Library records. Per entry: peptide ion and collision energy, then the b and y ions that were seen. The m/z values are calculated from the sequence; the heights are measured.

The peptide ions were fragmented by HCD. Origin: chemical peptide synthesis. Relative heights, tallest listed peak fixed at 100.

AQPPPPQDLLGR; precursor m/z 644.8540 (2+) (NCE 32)
200.103 16 b(2)
399.727 12 y(7)(2+)
448.253 59 y(8)(2+)
458.309 6 y(4)
496.780 53 y(9)(2+)
545.306 100 y(10)(2+)
701.394 1 y(6)
798.447 13 y(7)
895.500 34 y(8)
992.552 20 y(9)
1089.605 38 y(10)

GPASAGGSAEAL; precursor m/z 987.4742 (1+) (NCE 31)
132.102 8 y(1)
155.081 28 b(2)
203.139 11 y(2)
226.119 48 b(3)
313.151 38 b(4)
332.182 13 y(3)
441.209 44 b(6)
498.231 47 b(7)
547.272 7 y(6)
585.263 52 b(8)
604.294 34 y(7)
656.300 59 b(9)
675.331 27 y(8)
762.363 19 y(9)
785.342 100 b(10)
833.400 5 y(10)
856.380 85 b(11)
930.453 11 y(11)

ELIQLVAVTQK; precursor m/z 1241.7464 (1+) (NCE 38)
147.113 7 y(1)
243.134 100 b(2)
275.171 12 y(2)
356.218 51 b(3)
376.219 43 y(3)
475.287 18 y(4)
484.277 63 b(4)
546.325 25 y(5)
597.361 39 b(5)
645.393 8 y(6)
696.429 9 b(6)
767.466 5 b(7)

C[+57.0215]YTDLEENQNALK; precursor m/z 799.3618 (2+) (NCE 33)
147.113 23 y(1)
260.197 23 y(2)
324.101 86 b(2)
331.234 21 y(3)
425.149 61 b(3)
445.277 36 y(4)
540.176 39 b(4)
573.336 18 y(5)
653.260 7 b(5)
687.378 47 y(6)
816.421 65 y(7)
945.464 98 y(8)
1058.548 51 y(9)
1173.575 53 y(10)
1274.622 100 y(11)
1437.686 5 y(12)

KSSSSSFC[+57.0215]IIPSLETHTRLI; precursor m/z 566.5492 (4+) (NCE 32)
132.102 6 y(1)
245.186 1 y(2)
370.724 2 y(6)(2+)
389.556 7 y(10)(3+)
401.287 2 y(3)
435.246 1 y(7)(2+)
436.184 4 b(8)(2+)
477.230 1 b(5)
491.788 5 y(8)(2+)
502.335 5 y(4)
518.289 6 y(13)(3+)
535.304 11 y(9)(2+)
564.262 9 b(6)
583.830 100 y(10)(2+)
639.394 7 y(5)
640.372 15 y(11)(2+)
696.914 2 y(12)(2+)
711.331 11 b(7)
740.441 10 y(6)
869.484 7 y(7)
871.361 11 b(8)
982.568 4 y(8)
984.445 12 b(9)
1069.600 4 y(9)
1166.653 6 y(10)

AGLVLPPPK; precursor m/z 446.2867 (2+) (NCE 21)
129.066 2 b(2)
242.150 39 b(3)
244.166 4 y(2)
276.181 2 y(5)(2+)
325.715 4 y(6)(2+)
341.218 51 y(3)
382.257 16 y(7)(2+)
410.768 4 y(8)(2+)
438.271 100 y(4)
454.302 25 b(5)
551.355 75 y(5)
648.408 2 b(7)
650.424 58 y(6)
763.508 5 y(7)
820.529 6 y(8)

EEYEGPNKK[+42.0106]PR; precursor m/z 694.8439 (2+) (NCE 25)
259.092 19 b(2)
272.172 23 y(2)
391.238 2 y(6)(2+)
419.748 39 y(7)(2+)
422.156 9 b(3)
442.277 24 y(3)
484.270 21 y(8)(2+)
551.198 12 b(4)
565.801 100 y(9)(2+)
570.372 4 y(4)
630.323 29 y(10)(2+)
781.468 27 y(6)
838.489 65 y(7)
967.532 18 y(8)
1117.516 11 b(9)
1130.595 8 y(9)